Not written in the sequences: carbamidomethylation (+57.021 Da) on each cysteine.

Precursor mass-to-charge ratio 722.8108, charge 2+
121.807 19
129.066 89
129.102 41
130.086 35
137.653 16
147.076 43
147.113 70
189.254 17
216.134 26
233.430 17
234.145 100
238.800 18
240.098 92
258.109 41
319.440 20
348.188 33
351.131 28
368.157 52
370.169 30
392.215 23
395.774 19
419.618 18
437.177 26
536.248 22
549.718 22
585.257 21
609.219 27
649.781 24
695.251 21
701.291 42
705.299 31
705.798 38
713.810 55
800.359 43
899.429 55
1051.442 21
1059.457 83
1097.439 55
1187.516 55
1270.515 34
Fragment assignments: 234.145: y2, 240.098: b2-18, 1059.457: y9, 147.113: y1, 1097.439: b9, 713.810: parent-18(2+), 899.429: y8, 1187.516: y10, 368.157: b3-18, 800.359: y7, 701.291: y6, 129.102: y1-18, 258.109: b2, 130.086: y1-17, 348.188: y3, 216.134: y2-18, 649.781: y11-17(2+), 585.257: y10-18(2+)
Suggested sequence: EQQCVVMAENSK, carrying a sodium ion in place of a proton (+21.982 Da) at an undetermined site [90%]
Measured neutral mass: 1443.607 Da

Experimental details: Digestion: trypsin. Measured on Q Exactive.